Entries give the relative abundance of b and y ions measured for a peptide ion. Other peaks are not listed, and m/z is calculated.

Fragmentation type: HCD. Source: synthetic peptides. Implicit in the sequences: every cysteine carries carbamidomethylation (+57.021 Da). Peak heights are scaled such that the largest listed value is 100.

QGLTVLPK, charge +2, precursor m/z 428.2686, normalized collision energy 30
```text
    Mz 147.113 Int 13 y_1
    Mz 186.087 Int 4 b_2
    Mz 244.166 Int 100 y_2
    Mz 279.186 Int 1 y_5 2+
    Mz 299.171 Int 2 b_3
    Mz 357.250 Int 31 y_3
    Mz 456.318 Int 11 y_4
    Mz 557.366 Int 21 y_5
    Mz 670.450 Int 5 y_6
    Mz 709.424 Int 1 b_7
    Mz 727.471 Int 5 y_7
```

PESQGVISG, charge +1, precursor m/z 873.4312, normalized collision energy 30
```text
    Mz 163.071 Int 1 y_2
    Mz 227.103 Int 42 b_2
    Mz 276.155 Int 3 y_3
    Mz 314.135 Int 49 b_3
    Mz 432.245 Int 2 y_5
    Mz 442.193 Int 45 b_4
    Mz 499.215 Int 46 b_5
    Mz 560.304 Int 4 y_6
    Mz 598.283 Int 100 b_6
    Mz 647.336 Int 4 y_7
    Mz 711.367 Int 34 b_7
    Mz 798.399 Int 12 b_8
```

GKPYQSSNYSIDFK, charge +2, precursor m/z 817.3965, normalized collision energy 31
```text
    Mz 147.113 Int 27 y_1
    Mz 186.124 Int 34 b_2
    Mz 283.176 Int 4 b_3
    Mz 294.181 Int 90 y_2
    Mz 409.208 Int 39 y_3
    Mz 446.240 Int 3 b_4
    Mz 522.292 Int 14 y_4
    Mz 574.298 Int 5 b_5
    Mz 594.780 Int 3 y_10 2+
    Mz 609.324 Int 27 y_5
    Mz 661.330 Int 2 b_6
    Mz 676.312 Int 4 y_11 2+
    Mz 724.838 Int 100 y_12 2+
    Mz 772.388 Int 16 y_6
    Mz 788.886 Int 5 y_13 2+
    Mz 862.405 Int 4 b_8
    Mz 886.430 Int 13 y_7
    Mz 973.463 Int 29 y_8
    Mz 1025.469 Int 7 b_9
    Mz 1060.495 Int 80 y_9
    Mz 1112.501 Int 5 b_10
    Mz 1188.553 Int 45 y_10
    Mz 1225.585 Int 3 b_11
    Mz 1340.612 Int 16 b_12
    Mz 1351.616 Int 25 y_11
    Mz 1448.669 Int 37 y_12
    Mz 1487.680 Int 2 b_13
```

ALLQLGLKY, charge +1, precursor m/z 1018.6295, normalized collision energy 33
```text
    Mz 185.128 Int 53 b_2
    Mz 298.213 Int 71 b_3
    Mz 310.176 Int 59 y_2
    Mz 426.271 Int 100 b_4
    Mz 480.282 Int 80 y_4
    Mz 539.355 Int 39 b_5
    Mz 593.366 Int 78 y_5
    Mz 596.377 Int 95 b_6
    Mz 709.461 Int 29 b_7
    Mz 721.424 Int 20 y_6
    Mz 834.508 Int 31 y_7
```

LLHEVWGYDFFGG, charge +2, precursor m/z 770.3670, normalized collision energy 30
```text
    Mz 133.061 Int 13 y_2
    Mz 227.175 Int 3 b_2
    Mz 280.129 Int 56 y_3
    Mz 364.234 Int 18 b_3
    Mz 427.198 Int 6 y_4
    Mz 493.277 Int 38 b_4
    Mz 499.758 Int 5 b_8 2+
    Mz 557.272 Int 43 b_9 2+
    Mz 592.345 Int 74 b_5
    Mz 630.806 Int 5 b_10 2+
    Mz 778.425 Int 41 b_6
    Mz 835.446 Int 34 b_7
    Mz 948.389 Int 2 y_8
    Mz 998.509 Int 25 b_8
    Mz 1113.536 Int 100 b_9
    Mz 1260.605 Int 63 b_10
    Mz 1407.673 Int 3 b_11
```

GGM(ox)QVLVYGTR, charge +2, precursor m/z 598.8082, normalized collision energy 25
```text
    Mz 175.119 Int 2 y_1
    Mz 262.086 Int 15 b_3
    Mz 276.167 Int 3 y_2
    Mz 333.188 Int 21 y_3
    Mz 390.144 Int 16 b_4
    Mz 489.213 Int 28 b_5
    Mz 496.251 Int 49 y_4
    Mz 541.787 Int 14 y_9 2+
    Mz 595.320 Int 45 y_5
    Mz 602.297 Int 14 b_6
    Mz 701.365 Int 15 b_7
    Mz 708.404 Int 100 y_6
    Mz 807.472 Int 31 y_7
    Mz 864.428 Int 7 b_8
    Mz 935.531 Int 29 y_8
```

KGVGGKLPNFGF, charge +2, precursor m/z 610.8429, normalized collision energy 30
```text
    Mz 166.086 Int 100 y_1
    Mz 186.124 Int 16 b_2
    Mz 223.108 Int 23 y_2
    Mz 285.192 Int 19 b_3
    Mz 342.214 Int 11 b_4
    Mz 370.176 Int 18 y_3
    Mz 399.235 Int 10 b_5
    Mz 426.259 Int 19 b_9 2+
    Mz 499.793 Int 52 b_10 2+
    Mz 527.330 Int 18 b_6
    Mz 528.303 Int 35 b_11 2+
    Mz 581.272 Int 68 y_5
    Mz 640.414 Int 42 b_7
    Mz 694.356 Int 16 y_6
    Mz 851.510 Int 15 b_9
    Mz 936.494 Int 27 y_9
    Mz 998.578 Int 6 b_10
    Mz 1035.562 Int 10 y_10
    Mz 1092.584 Int 32 y_11
```

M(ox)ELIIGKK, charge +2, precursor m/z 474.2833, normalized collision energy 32
```text
    Mz 147.113 Int 67 y_1
    Mz 275.208 Int 20 y_2
    Mz 277.085 Int 72 b_2
    Mz 332.229 Int 85 y_3
    Mz 390.169 Int 100 b_3
    Mz 445.313 Int 83 y_4
    Mz 503.253 Int 17 b_4
    Mz 558.397 Int 82 y_5
    Mz 671.481 Int 93 y_6
    Mz 800.524 Int 34 y_7
```

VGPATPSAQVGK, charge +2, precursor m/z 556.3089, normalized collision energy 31
```text
    Mz 147.113 Int 2 y_1
    Mz 157.097 Int 5 b_2
    Mz 204.134 Int 6 y_2
    Mz 254.150 Int 6 b_3
    Mz 303.203 Int 4 y_3
    Mz 325.187 Int 4 b_4
    Mz 343.695 Int 4 y_7 2+
    Mz 394.219 Int 5 y_8 2+
    Mz 426.235 Int 5 b_5
    Mz 431.261 Int 2 y_4
    Mz 478.264 Int 36 y_10 2+
    Mz 502.298 Int 3 y_5
    Mz 506.775 Int 9 y_11 2+
    Mz 589.330 Int 4 y_6
    Mz 686.383 Int 100 y_7
    Mz 787.431 Int 32 y_8
    Mz 858.468 Int 16 y_9
    Mz 955.521 Int 5 y_10
    Mz 1012.542 Int 6 y_11
```

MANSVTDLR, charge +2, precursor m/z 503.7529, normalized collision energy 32
```text
    Mz 175.119 Int 14 y_1
    Mz 203.085 Int 38 b_2
    Mz 288.203 Int 100 y_2
    Mz 317.128 Int 11 b_3
    Mz 403.230 Int 6 y_3
    Mz 404.160 Int 5 b_4
    Mz 504.278 Int 54 y_4
    Mz 603.346 Int 30 y_5
    Mz 690.378 Int 42 y_6
    Mz 804.421 Int 72 y_7
    Mz 875.458 Int 34 y_8
```